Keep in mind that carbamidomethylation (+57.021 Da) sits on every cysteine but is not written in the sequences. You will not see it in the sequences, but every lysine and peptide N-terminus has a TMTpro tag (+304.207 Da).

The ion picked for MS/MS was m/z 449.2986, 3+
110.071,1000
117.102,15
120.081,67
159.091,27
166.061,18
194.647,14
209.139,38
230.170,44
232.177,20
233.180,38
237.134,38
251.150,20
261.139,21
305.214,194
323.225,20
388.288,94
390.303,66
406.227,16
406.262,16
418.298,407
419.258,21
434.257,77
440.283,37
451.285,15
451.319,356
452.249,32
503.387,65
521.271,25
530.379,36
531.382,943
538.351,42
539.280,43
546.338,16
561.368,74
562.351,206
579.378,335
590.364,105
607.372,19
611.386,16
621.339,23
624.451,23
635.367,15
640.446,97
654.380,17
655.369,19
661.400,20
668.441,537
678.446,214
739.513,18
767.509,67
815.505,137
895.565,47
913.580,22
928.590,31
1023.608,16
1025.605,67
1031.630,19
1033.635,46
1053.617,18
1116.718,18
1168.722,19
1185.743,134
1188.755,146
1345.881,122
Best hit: LLGAVHK
Confidence: medium, 65%
Runners-up: something else [very low, 35%]
Fragment matches: 110.071 -> imm H | 531.382 -> b2+ | 418.298 -> b1+ | 451.319 -> y1+ | 305.214 -> intact tag | 815.505 -> y5+ | 1345.881 -> precursor+ | 390.303 -> a1+ | 503.387 -> a2+ | 895.565 -> b6+ | 209.139 -> internal-VH-CO | 237.134 -> internal-VH | 928.590 -> y6+

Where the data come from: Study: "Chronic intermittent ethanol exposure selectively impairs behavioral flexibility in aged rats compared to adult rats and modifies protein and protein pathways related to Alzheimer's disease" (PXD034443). The biological material was derived from Rattus norvegicus. Sample details: material: hippocampus; time: aged (70 weeks old at start); tmt mix: ethanol gavage and water gavage rats; fraction: 23. The enzyme used for digestion was trypsin. Data were collected on Q Exactive HF.